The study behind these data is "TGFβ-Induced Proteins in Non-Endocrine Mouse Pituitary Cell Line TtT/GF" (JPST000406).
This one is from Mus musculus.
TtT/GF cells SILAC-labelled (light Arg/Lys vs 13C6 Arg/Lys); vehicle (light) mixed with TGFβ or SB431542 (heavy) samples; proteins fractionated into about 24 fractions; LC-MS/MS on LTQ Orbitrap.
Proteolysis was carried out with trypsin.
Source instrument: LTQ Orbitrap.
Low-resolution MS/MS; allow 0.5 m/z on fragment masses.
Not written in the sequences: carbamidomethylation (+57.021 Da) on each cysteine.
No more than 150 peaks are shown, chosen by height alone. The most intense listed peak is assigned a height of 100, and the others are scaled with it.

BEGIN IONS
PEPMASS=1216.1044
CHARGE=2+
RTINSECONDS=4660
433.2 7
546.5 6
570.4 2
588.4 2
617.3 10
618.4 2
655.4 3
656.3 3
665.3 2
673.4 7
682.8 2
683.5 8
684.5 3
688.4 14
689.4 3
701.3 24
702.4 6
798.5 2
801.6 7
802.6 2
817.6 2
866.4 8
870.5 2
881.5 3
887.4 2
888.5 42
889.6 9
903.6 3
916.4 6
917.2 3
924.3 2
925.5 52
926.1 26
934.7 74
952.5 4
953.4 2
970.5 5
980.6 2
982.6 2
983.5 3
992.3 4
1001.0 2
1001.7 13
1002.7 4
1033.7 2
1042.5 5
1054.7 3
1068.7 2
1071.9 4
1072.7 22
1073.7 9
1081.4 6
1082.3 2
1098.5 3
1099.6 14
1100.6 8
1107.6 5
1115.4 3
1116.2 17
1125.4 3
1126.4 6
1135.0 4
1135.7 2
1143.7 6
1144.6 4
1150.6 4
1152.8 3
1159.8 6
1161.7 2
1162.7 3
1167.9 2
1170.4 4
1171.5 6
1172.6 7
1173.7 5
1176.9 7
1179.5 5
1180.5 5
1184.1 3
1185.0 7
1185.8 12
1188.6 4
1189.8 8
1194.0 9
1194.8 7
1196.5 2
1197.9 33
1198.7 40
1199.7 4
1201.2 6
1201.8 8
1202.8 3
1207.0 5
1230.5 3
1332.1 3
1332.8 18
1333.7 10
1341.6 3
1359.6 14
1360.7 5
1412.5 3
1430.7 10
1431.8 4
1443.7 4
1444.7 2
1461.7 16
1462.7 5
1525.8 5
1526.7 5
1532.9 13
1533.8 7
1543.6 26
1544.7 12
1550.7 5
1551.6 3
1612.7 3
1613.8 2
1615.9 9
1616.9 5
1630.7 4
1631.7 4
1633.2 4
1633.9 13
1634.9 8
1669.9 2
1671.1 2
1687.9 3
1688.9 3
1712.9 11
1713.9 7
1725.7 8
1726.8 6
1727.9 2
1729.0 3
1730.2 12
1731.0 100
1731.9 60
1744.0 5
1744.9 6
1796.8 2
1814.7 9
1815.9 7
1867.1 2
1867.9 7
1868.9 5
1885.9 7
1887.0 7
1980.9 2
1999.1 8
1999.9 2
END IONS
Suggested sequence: LSFTDHPTAEMEAISLAALHDR(+6) (prob. 0.99)
Calculated monoisotopic mass: 2430.1945 Da | Matched intensity: 65% | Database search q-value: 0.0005 | Taxon: Mus musculus | Neutral mass: 2430.194 Da
Fragment assignments:
433.2,y(3)
617.3,y(5)
618.4,y(5) iso1
673.4,a(6)
683.5,b(6)-H2O
684.5,b(6)-H2O iso1
688.4,y(6)
689.4,y(6) iso1
701.3,b(6)
702.4,b(6) iso1
798.5,b(7)
801.6,y(7)
802.6,y(7) iso1
870.5,y(8)-H2O
881.5,b(8)-H2O
888.5,y(8)
889.6,y(8) iso1
925.5,y(17)-H2O^2
934.7,y(17)^2
952.5,b(9)-H2O
953.4,b(9)-H2O iso1
970.5,b(9)
1001.7,y(9)
1002.7,y(9) iso1
1054.7,y(10)-H2O
1072.7,y(10)
1073.7,y(10) iso1
1099.6,b(10)
1100.6,b(10) iso1
1116.2,y(20)^2
1201.8,y(11)
1202.8,y(11) iso1
1230.5,b(11)
1332.8,y(12)
1333.7,y(12) iso1
1341.6,b(12)-H2O
1359.6,b(12)
1360.7,b(12) iso1
1430.7,b(13)
1431.8,b(13) iso1
1443.7,y(13)-H2O
1461.7,y(13)
1462.7,y(13) iso1
1525.8,b(14)-H2O
1526.7,b(14)-H2O iso1
1532.9,y(14)
1533.8,y(14) iso1
1543.6,b(14)
1544.7,b(14) iso1
1612.7,b(15)-H2O
1613.8,b(15)-H2O iso1
1615.9,y(15)-H2O
1630.7,b(15)
1631.7,b(15) iso1
1633.9,y(15)
1634.9,y(15) iso1
1712.9,y(16)-H2O
1731.0,y(16)
1731.9,y(16) iso1
1744.0,b(16)
1744.9,b(16) iso1
1796.8,b(17)-H2O
1814.7,b(17)
1815.9,b(17) iso1
1885.9,b(18)
1887.0,b(18) iso1
1980.9,b(19)-H2O
1999.1,b(19)